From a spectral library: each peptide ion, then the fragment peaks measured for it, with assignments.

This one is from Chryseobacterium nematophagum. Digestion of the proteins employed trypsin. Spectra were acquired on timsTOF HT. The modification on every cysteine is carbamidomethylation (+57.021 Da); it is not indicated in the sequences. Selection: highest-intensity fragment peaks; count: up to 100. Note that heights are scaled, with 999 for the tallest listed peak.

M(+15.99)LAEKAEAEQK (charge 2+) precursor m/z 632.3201
233.133	26	a2
240.135	14	?
257.163	16	y2-H2O
258.145	35	y2-NH3
261.128	30	b2
268.166	15	b3-CH4SO
275.170	25	y2
329.182	23	int AEK
332.160	25	b3
332.167	20	?
386.203	34	y3-H2O
397.205	12	b4-CH4SO
400.219	23	int AEKA
404.209	17	?
404.215	11	y3
431.215	13	?
433.221	12	?
440.205	11	?
440.216	12	?
461.210	36	b4
475.253	54	y4
493.747	10	y9-NH3²⁺
511.236	12	?
511.251	14	?
529.257	50	?
529.266	30	?
564.275	11	?
571.291	14	b5-H2O
582.803	17	?
583.292	14	?
586.280	17	y5-H2O
586.806	27	?
587.309	56	?
589.299	21	b5
591.299	11	?
591.315	17	?
591.804	77	?
596.337	13	b6-CH4SO
596.345	11	?
604.296	65	y5
614.793	12	?
623.315	23	parent-H2O²⁺
639.311	17	?
642.325	11	b6-H2O
642.345	14	?
657.301	55	?
657.322	36	y6-H2O
660.338	41	b6
675.332	223	y6
680.323	14	?
700.336	18	?
725.381	43	b7-CH4SO
729.341	41	?
729.363	14	?
730.326	10	?
743.363	15	?
746.361	10	?
786.363	27	?
786.393	10	y7-NH3
789.380	55	b7
795.398	13	?
796.420	23	b8-CH4SO
803.375	12	?
803.426	158	y7
832.409	14	?
857.389	14	?
857.408	23	?
860.417	62	b8
875.418	16	?
879.442	10	?
914.450	74	y8-H2O
925.459	17	b9-CH4SO
932.467	172	y8
971.451	18	b9-H2O
986.479	26	y9-NH3
989.465	81	b9
1003.504	360	y9
1005.484	19	?
1007.494	33	?
1013.487	13	?
1053.513	35	b10-CH4SO
1099.504	12	b10-H2O
1100.564	13	?
1116.588	60	y10
1117.509	31	b10
1126.574	42	?
1182.609	76	?
1183.593	43	?
1199.630	436	?
1201.627	31	?
1246.599	64	?
1263.628	999	parent
Posterior probability: 99%

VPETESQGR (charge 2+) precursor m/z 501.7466
326.143	35	?
347.167	76	?
350.696	43	?
352.197	43	?
366.651	35	?
392.686	38	?
437.698	40	?
443.200	67	?
443.210	52	y8-H2O²⁺
443.235	345	?
446.203	38	?
447.234	233	y4
458.229	42	?
474.983	36	?
477.244	96	?
479.739	56	?
494.587	41	?
497.733	65	?
506.226	43	?
512.231	60	?
541.215	46	?
549.731	47	?
561.299	81	?
569.252	37	?
572.275	60	?
573.223	51	?
576.179	78	?
576.279	175	y5
589.233	44	?
590.249	138	?
590.264	60	?
596.230	47	?
600.246	46	?
613.257	48	?
614.292	83	?
615.765	36	?
618.280	52	?
618.294	68	?
628.280	39	?
630.302	123	?
633.316	68	?
640.280	44	?
643.302	36	b6
643.319	212	?
643.337	47	?
654.323	39	?
659.302	45	y6-H2O
666.293	39	?
677.302	95	?
677.321	826	y6
681.278	45	?
683.805	35	?
683.817	38	?
688.325	64	?
690.345	105	?
705.316	189	?
708.208	35	?
713.349	106	?
715.305	45	?
741.330	37	?
762.356	40	?
770.370	66	?
771.297	41	?
787.395	461	?
788.339	60	?
788.355	44	y7-H2O
789.359	95	?
789.393	42	?
799.399	41	?
801.323	49	?
803.318	42	?
804.339	45	?
804.357	135	?
806.367	741	y7
808.357	46	?
817.325	42	?
817.344	127	?
820.347	311	?
830.378	46	?
835.387	36	?
842.417	42	?
845.393	88	?
864.299	59	?
864.403	91	?
874.389	61	?
888.443	127	?
891.385	117	?
900.419	41	?
903.418	999	y8
903.430	249	?
904.403	63	?
914.482	47	?
956.482	89	?
967.387	67	?
968.493	50	?
983.475	97	?
985.459	89	?
986.440	70	?
1001.418	81	?
1002.492	472	parent
Posterior probability: 99%

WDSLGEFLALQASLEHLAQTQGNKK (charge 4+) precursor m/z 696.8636
285.089	37	?
302.117	54	b2
330.173	33	?
335.142	38	?
410.549	32	?
419.230	44	?
446.273	31	y4
502.224	32	b4
502.241	43	?
508.946	33	y14³⁺
515.239	39	?
522.190	30	?
545.629	102	?
551.965	29	?
554.794	31	?
562.810	52	y10²⁺
574.330	45	y5
577.645	47	?
588.277	33	?
589.648	51	?
589.668	37	?
629.329	37	?
631.326	34	?
631.346	37	?
643.268	59	?
643.275	70	?
649.820	29	?
650.290	34	?
650.700	36	y18³⁺
669.375	36	?
670.298	37	?
671.263	85	?
672.380	31	?
675.374	78	y6
683.883	52	y12²⁺
688.296	82	b6
688.349	33	?
723.368	29	?
726.953	30	?
728.880	32	?
752.906	42	?
755.071	31	?
755.401	66	?
762.897	32	y14²⁺
764.400	30	?
764.909	41	?
779.411	56	?
790.346	111	?
803.796	29	?
806.402	54	?
807.377	40	?
815.978	30	?
817.357	154	b7-H2O
817.931	51	y15-H2O²⁺
818.338	107	?
818.940	74	?
833.393	30	?
833.412	57	?
835.364	307	b7
844.416	30	?
874.476	139	y8
874.487	74	?
874.957	36	y16-NH3²⁺
883.476	180	y16²⁺
910.488	68	y17-NH3²⁺
913.413	29	?
918.429	32	?
920.992	41	?
930.434	37	b8-H2O
932.435	34	?
948.434	44	?
948.444	82	b8
948.451	87	?
963.526	32	?
968.509	32	?
977.044	37	?
987.541	39	?
987.552	74	y9
1019.484	311	b9
1035.498	39	?
1126.626	41	?
1134.594	30	?
1253.651	29	y11
1253.679	80	?
1436.737	74	y13-NH3
1453.776	425	y13
1487.761	54	?
1524.816	999	y14
1617.805	102	?
1635.851	789	y15-NH3
1652.869	888	y15
1730.939	63	?
1765.945	408	?
1765.952	485	y16
1836.997	623	y17
1950.090	154	y18
2097.144	116	y19
2226.192	69	y20
2283.146	55	?
2283.203	150	y21
Posterior probability: 99%

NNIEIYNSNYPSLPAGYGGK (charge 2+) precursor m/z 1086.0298
229.095	29	b2
342.176	85	b3
424.218	30	y4
443.227	59	a4
454.197	29	b4-NH3
471.221	288	b4
471.290	25	?
481.233	104	?
481.247	72	y5
518.248	43	?
522.264	24	?
529.254	22	?
531.242	23	?
538.264	72	?
544.242	29	?
552.285	34	y6
556.309	27	a5
567.277	60	b5-NH3
584.295	46	?
584.307	362	b5
649.311	23	?
649.331	999	y7
699.350	52	?
701.326	59	?
730.338	113	b6-NH3
747.371	196	b6
762.416	79	y8
788.358	101	?
794.406	35	?
810.409	61	?
812.437	23	?
845.405	37	?
850.447	30	?
859.392	39	?
861.397	48	?
861.416	39	b7
862.416	43	b7 13C
884.392	25	?
915.943	49	?
932.426	51	?
946.500	896	y10
948.425	53	?
948.455	39	b8
954.970	22	?
973.463	42	?
980.471	58	?
991.460	29	?
999.441	23	?
1017.972	34	?
1029.004	59	y19²⁺
1044.013	33	?
1062.492	51	b9
1066.043	23	?
1076.013	294	?
1076.533	26	?
1077.492	37	?
1078.515	221	?
1081.999	64	?
1083.533	25	?
1084.060	69	?
1095.547	22	?
1101.498	27	?
1104.035	26	?
1105.011	31	?
1106.044	22	?
1107.599	25	?
1109.564	119	y11
1117.562	41	?
1198.563	31	?
1208.513	55	b10-NH3
1215.604	33	?
1224.615	36	?
1225.554	124	b10
1310.642	106	y13
1361.646	38	?
1363.661	36	?
1409.653	24	b12
1424.669	59	?
1424.684	45	y14
1473.712	36	?
1505.704	32	b13-NH3
1506.696	50	b13-NH3 13C
1522.714	55	b13
1588.760	86	?
1831.851	37	?
1942.943	105	?
1942.956	93	y18
1960.912	78	?
2007.929	48	b19-NH3
2135.996	96	?
2136.006	81	?
2154.027	346	?
2165.113	88	?
2167.971	131	?
2168.120	60	?
2168.130	48	?
2171.950	139	?
2172.815	34	?
2174.037	553	?
2174.097	248	?
Posterior probability: 99%